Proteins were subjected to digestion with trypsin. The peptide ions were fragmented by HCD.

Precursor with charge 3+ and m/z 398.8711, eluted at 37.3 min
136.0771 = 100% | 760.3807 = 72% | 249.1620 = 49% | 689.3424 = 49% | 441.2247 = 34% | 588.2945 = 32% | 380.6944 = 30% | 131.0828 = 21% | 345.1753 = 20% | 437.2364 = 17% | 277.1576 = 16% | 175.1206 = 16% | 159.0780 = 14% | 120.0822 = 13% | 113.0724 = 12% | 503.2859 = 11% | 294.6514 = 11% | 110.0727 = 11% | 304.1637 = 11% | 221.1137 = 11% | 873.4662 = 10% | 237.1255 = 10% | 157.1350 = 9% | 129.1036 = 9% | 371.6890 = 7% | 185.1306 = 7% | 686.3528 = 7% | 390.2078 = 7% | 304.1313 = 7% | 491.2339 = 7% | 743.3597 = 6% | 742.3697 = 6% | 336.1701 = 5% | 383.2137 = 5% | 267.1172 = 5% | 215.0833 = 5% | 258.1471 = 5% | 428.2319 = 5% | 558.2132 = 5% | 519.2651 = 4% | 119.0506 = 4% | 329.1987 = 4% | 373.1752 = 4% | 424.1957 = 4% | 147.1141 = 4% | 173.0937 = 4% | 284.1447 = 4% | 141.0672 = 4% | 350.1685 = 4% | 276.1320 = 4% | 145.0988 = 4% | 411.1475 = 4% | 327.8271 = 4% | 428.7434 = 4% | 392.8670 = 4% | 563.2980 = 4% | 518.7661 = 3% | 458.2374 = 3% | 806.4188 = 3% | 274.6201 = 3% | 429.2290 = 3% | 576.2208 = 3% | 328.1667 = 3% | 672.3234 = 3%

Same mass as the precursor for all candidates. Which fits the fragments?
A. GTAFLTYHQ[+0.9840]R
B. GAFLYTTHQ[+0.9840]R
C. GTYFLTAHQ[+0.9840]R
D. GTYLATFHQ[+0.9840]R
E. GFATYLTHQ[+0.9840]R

(D)
A count of matched b and y ions gives 6 for A, 5 for B, 8 for C, 14 for D and 5 for E.

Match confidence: 99%
Assignments:
110.07 H immonium
120.08 F immonium
131.08 a2
136.08 Y immonium
141.07 b2-H2O
145.10 internal AT-CO
157.14 internal LA-CO
159.08 b2
173.09 internal AT
175.12 y1
185.13 internal LA
221.11 y3++
249.16 internal YL-CO
277.16 internal YL
294.65 y4++
304.13 b3-H2O
304.16 y2
336.17 y5-H2O++
345.18 y5++
371.69 y6-H2O++
380.69 y6++
392.87 precursor-H2O+++
424.20 y3-NH3
428.23 y7-H2O++
437.24 y7++
441.22 y3
518.77 y8++
588.29 y4
689.34 y5
742.37 y6-H2O
743.36 y6-NH3
760.38 y6
873.47 y7